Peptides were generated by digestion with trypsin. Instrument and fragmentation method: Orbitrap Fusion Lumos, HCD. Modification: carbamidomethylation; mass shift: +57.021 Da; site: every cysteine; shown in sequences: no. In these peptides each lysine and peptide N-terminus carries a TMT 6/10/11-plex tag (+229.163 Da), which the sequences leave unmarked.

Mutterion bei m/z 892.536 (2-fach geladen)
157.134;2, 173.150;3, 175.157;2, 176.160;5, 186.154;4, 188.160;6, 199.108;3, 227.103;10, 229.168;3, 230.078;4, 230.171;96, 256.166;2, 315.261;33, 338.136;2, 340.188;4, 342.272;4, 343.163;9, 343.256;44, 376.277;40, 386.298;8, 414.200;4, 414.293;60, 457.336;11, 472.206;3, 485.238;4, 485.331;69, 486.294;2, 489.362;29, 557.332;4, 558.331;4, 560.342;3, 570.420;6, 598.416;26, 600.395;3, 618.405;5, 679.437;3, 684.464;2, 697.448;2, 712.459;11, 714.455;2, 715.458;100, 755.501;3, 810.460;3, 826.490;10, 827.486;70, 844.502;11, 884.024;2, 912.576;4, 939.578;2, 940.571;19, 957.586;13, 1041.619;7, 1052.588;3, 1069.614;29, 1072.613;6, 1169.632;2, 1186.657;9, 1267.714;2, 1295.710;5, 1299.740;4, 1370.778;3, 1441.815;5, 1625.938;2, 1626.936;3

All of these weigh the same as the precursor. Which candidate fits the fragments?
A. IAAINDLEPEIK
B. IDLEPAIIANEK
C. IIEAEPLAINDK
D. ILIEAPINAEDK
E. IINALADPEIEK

Chosen: A (IAAINDLEPEIK). Matching b and y ions: 20 for A, 3 for B, 3 for C, 3 for D and 6 for E.

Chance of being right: 99%
Marked peaks: int. EP-CO = 199.108 | int. EP = 227.103 | int. ND = 230.078 | tag ion = 230.171 | int. AAI = 256.166 | a1 = 315.261 | int. LEP = 340.188 | int. IND = 343.163 | b1 = 343.256 | y1 = 376.277 | a2 = 386.298 | int. AIND = 414.200 | b2 = 414.293 | a3 = 457.336 | int. NDLE = 472.206 | b3 = 485.331 | y2 = 489.362 | a4 = 570.420 | b4 = 598.416 | y3-H2O = 600.395 | y3 = 618.405 | a5 = 684.464 | y4-H2O = 697.448 | b5 = 712.459 | y4 = 715.458 | b6-NH3 = 810.460 | y5-H2O = 826.490 | b6 = 827.486 | y5 = 844.502 | prec-NH3++ = 884.024 | a7 = 912.576 | y6-H2O = 939.578 | b7 = 940.571 | y6 = 957.586 | a8 = 1041.619 | b8-NH3 = 1052.588 | b8 = 1069.614 | y7 = 1072.613 | y8-NH3 = 1169.632 | y8 = 1186.657 | a10 = 1267.714 | b10 = 1295.710 | y9 = 1299.740 | y10 = 1370.778 | y11 = 1441.815